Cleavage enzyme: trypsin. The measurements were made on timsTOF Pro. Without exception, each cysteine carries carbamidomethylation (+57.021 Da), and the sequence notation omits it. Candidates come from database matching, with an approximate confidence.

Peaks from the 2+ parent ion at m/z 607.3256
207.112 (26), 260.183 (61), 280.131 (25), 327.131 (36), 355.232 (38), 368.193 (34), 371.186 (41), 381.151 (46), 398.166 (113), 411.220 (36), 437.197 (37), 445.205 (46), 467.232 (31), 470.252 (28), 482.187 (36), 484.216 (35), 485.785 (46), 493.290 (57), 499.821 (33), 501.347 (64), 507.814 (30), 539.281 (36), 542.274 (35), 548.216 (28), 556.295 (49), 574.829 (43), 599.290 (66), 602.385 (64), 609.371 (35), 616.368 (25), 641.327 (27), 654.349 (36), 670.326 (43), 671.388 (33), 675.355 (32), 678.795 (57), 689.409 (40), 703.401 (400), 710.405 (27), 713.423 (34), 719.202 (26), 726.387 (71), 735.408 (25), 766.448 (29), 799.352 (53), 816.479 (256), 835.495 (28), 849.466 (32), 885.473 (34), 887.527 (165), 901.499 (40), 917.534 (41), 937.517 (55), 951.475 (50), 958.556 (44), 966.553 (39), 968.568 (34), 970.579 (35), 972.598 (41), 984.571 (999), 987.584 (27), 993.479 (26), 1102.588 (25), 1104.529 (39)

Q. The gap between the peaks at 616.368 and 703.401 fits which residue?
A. The step is 87.033; serine (S) has residue mass 87.032 and matches it.

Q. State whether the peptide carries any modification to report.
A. No, none.

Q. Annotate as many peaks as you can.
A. 501.347 -> y4; 616.368 -> y5 +D; 703.401 -> y6 +S; 816.479 -> y7 +L; 887.527 -> y8 +A; 984.571 -> y9 +P; 327.131 -> b3 +DNP; 398.166 -> b4 +A; 966.553 -> y9-H2O; 355.232 -> int. LQL

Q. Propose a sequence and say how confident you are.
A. DNPALSDLQLK
Probability correct: 99%

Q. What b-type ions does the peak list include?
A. b3 and b4.

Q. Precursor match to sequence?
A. Calculation gives m/z 607.3248, hence an error of +1.3 ppm.